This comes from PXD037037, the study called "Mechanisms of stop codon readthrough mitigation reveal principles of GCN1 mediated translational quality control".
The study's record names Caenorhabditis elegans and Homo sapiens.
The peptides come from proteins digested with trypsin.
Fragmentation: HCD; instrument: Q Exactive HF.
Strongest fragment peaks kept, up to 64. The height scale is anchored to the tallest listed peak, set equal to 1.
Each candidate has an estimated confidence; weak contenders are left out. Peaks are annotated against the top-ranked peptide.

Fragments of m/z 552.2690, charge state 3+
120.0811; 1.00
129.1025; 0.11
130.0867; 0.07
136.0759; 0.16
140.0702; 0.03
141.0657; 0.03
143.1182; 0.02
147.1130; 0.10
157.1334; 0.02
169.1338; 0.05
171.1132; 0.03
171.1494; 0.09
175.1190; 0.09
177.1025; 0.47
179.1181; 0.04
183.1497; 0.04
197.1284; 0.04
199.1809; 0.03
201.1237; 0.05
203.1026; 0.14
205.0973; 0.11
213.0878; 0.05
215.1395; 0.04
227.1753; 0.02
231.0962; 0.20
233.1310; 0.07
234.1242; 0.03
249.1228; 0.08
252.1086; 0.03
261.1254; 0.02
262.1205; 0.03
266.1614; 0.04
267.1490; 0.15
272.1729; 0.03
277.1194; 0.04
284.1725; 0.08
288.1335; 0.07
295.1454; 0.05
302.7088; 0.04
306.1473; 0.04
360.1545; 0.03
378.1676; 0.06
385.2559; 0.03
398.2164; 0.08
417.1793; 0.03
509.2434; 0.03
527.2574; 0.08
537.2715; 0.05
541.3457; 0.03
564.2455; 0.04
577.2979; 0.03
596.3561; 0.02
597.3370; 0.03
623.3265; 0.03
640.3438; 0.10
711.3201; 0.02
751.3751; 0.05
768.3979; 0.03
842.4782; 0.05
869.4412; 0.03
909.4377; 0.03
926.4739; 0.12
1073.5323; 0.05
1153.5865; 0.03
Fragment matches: 147.1130 y1 +K; 284.1725 y2 +H; 398.2164 y3 +N; 527.2574 y4 +E; 640.3438 y5 +I; 768.3979 y6 +Q; 869.4412 y7 +T; 926.4739 y8 +G; 1073.5323 y9 +F; 537.2715 y9++; 205.0973 b2 +GF; 306.1473 b3 +T; 129.1025 y1-H2O; 130.0867 y1-NH3; 266.1614 y2-H2O; 267.1490 y2-NH3; 509.2434 y4-H2O; 623.3265 y5-NH3; 751.3751 y6-NH3; 909.4377 y8-NH3; 288.1335 b3-H2O; 417.1793 b4-H2O; 564.2455 b5-H2O; 711.3201 b6-H2O; 177.1025 a2; 203.1026 internal TE-CO; 213.0878 internal TE-H2O; 231.0962 internal TE; 249.1228 internal FT; 252.1086 internal NH; 277.1194 internal EF; 295.1454 internal FF; 360.1545 internal FTE-H2O; 378.1676 internal FTE; 120.0811 Imm-F
Best hit: GFTEFFGTQIENHK - 0.99
PTMs: none; Calculated monoisotopic mass: 1653.7787 Da; Precursor error: +3.9 ppm; Matched intensity: 75%; Bonds covered: 11 of 13; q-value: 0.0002; Neutral mass: 1653.785 Da